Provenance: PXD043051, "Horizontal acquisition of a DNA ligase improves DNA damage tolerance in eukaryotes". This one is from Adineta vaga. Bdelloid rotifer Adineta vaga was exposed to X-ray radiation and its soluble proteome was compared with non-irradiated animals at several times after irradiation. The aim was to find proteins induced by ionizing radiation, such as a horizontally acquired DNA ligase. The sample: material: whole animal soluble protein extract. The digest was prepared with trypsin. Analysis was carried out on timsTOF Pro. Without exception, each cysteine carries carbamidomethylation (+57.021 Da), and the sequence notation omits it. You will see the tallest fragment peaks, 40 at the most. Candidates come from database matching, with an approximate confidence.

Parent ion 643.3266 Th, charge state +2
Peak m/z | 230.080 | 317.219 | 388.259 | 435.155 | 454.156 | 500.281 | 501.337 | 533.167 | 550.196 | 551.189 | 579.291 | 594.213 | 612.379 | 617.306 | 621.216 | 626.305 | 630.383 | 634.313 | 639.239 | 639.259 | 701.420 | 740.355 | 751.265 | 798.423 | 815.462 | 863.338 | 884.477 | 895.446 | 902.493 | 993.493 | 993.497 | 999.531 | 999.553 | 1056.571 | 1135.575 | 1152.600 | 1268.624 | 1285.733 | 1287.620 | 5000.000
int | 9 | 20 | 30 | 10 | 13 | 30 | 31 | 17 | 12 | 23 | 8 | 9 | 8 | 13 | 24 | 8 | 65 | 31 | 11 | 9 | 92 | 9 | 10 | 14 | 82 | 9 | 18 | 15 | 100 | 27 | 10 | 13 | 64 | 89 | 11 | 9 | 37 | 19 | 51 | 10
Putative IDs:
#1 DNGPSNAELAGIK: 99%
Calculated mass: 1284.6310 Da | Precursor mass error: +5.9 ppm | Explained intensity: 67% | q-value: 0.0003 | Order not shown by the fragments: D1-N2, G11-K13
Peak annotations: 230.08 is b2+, 317.22 is y3+, 388.26 is y4+, 454.16 is b5-NH3+, 500.28 is y10++, 501.34 is y5+, 612.38 is y6-H2O+, 630.38 is y6+, 634.31 is p-H2O++, 639.24 is b7-NH3+, 701.42 is y7+, 798.42 is y8-NH3+, 815.46 is y8+, 884.48 is y9-H2O+, 902.49 is y9+, 999.55 is y10+, 1056.57 is y11+, 1152.60 is y12-H2O+